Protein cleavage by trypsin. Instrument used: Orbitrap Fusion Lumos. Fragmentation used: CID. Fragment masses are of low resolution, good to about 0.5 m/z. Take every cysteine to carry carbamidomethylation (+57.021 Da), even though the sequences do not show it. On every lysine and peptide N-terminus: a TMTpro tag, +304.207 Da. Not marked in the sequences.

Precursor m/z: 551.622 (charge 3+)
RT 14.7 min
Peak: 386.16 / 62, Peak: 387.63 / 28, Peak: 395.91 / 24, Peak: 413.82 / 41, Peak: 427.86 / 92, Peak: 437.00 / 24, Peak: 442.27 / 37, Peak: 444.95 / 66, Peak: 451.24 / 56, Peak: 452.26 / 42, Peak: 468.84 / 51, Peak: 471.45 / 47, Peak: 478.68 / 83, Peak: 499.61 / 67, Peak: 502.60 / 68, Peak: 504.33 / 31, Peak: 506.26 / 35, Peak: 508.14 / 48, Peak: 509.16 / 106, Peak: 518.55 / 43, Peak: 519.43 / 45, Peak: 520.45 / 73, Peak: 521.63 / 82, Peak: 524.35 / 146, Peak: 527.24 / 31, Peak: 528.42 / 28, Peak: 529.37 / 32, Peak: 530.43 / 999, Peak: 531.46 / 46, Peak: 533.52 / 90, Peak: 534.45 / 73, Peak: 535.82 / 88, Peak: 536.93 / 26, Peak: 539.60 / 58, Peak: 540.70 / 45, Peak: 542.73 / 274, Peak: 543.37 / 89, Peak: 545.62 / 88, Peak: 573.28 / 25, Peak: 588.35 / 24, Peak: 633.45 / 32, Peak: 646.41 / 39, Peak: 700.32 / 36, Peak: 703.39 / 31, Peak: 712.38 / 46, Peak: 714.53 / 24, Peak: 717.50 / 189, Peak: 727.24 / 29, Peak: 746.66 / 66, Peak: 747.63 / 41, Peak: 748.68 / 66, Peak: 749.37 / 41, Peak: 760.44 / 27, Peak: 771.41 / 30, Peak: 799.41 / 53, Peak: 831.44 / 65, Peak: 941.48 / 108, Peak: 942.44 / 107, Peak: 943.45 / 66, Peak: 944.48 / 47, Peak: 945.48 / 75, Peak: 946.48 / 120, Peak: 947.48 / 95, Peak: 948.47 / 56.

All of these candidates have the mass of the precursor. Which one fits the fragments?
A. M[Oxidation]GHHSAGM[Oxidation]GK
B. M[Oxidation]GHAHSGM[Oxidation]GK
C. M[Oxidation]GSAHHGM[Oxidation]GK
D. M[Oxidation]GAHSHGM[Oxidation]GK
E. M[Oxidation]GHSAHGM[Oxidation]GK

B, that is, M[Oxidation]GHAHSGM[Oxidation]GK. Matches among the b and y ions: 11 for A, 15 for B, 10 for C, 12 for D and 11 for E.

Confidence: almost certain
Annotation:
427.86 b5^2
451.24 y1
509.16 b2
545.62 precursor-H2O^3
646.41 b3
712.38 y4
717.50 b4
799.41 y5
941.48 b6